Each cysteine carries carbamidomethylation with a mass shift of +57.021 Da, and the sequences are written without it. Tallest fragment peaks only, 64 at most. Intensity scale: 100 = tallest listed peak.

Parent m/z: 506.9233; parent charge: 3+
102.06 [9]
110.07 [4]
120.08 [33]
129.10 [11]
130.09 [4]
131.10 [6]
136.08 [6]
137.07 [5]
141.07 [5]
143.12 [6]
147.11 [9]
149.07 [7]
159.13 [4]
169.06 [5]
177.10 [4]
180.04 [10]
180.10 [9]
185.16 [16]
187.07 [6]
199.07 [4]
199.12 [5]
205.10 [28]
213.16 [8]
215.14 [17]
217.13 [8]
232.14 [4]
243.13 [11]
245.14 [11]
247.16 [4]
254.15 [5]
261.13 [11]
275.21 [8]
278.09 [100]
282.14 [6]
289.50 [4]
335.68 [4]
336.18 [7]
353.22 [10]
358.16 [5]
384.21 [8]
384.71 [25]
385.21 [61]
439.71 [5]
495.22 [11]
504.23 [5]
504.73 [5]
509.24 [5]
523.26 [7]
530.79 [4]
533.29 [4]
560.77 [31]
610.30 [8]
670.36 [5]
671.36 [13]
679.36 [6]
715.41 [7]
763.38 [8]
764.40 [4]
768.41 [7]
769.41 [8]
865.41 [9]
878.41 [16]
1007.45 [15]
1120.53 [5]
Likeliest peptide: EGLVLEDTEEEKK (near certain, 99%)
Mods: none; Mass error: +1.3 ppm; Cleavages seen: 9 of 12; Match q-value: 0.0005
Peak identities: 102.06 (a(1)), 129.10 (y(1)-H2O), 130.09 (y(1)-NH3), 147.11 (y(1)), 169.06 (b(2)-H2O), 187.07 (b(2)), 275.21 (y(2)), 282.14 (b(3)-H2O), 358.16 (internal LED), 439.71 (y(7)^2), 495.22 (y(8)-H2O^2), 504.23 (y(8)^2), 504.73 (y(8)^2 isotope), 533.29 (y(4)), 560.77 (y(9)^2), 610.30 (y(10)^2), 763.38 (y(6)), 878.41 (y(7)), 1007.45 (y(8)), 1120.53 (y(9))

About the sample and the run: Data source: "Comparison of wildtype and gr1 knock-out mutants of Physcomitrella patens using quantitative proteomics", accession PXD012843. The sample material stems from Physcomitrium patens. Experimental condition: material: protonema; treatment: high light; time: 1 h; mixed genotypes: wild type background (plastid roGFP2 sensor line) and gr1 knockout. Peptides were produced with trypsin as the protease. Spectra were acquired by HCD fragmentation; the instrument was Q Exactive.